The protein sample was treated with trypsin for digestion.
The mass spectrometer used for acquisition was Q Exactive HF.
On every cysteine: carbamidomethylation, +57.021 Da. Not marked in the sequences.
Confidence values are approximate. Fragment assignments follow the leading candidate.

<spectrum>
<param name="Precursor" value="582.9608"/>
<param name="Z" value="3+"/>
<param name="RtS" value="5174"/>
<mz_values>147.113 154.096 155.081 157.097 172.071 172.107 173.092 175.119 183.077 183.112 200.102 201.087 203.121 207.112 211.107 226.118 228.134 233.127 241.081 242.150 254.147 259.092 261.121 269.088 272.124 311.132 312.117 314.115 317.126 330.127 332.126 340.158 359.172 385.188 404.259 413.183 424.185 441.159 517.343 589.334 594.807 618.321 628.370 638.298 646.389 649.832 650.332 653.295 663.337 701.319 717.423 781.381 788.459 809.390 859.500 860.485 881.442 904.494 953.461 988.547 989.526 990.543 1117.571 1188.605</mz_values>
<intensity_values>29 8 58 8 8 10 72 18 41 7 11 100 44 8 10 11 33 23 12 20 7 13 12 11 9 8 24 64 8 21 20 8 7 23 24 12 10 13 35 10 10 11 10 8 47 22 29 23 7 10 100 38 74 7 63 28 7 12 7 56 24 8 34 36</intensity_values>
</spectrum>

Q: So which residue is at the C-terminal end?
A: Lysine, K.

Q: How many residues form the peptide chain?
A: 16 residues in total.

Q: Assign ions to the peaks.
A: y1 147.113 | internal QA-CO 172.107 | a2 173.092 | b2-H2O 183.077 | internal QA 200.102 | b2 201.087 | internal VQ 228.134 | internal EE-H2O 241.081 | internal EE 259.092 | internal EAA 272.124 | internal AEE-H2O 312.117 | b3-H2O 314.115 | internal AEE 330.127 | b3 332.126 | internal MVQ 359.172 | y3 404.259 | b4-H2O 413.183 | y4 517.343 | y11++ 594.807 | y5-H2O 628.370 | y5 646.389 | y12-H2O++ 649.832 | y12-NH3++ 650.332 | y6 717.423 | y7 788.459 | y8 859.500 | y9 988.547 | y10 1117.571 | y11 1188.605

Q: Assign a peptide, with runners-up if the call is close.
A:
#1 EAMVQAEEAAAEITRK 99%

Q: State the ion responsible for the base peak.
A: m/z 717.423 represents y6, namely the last 6 residues (AEITRK), charge 1+.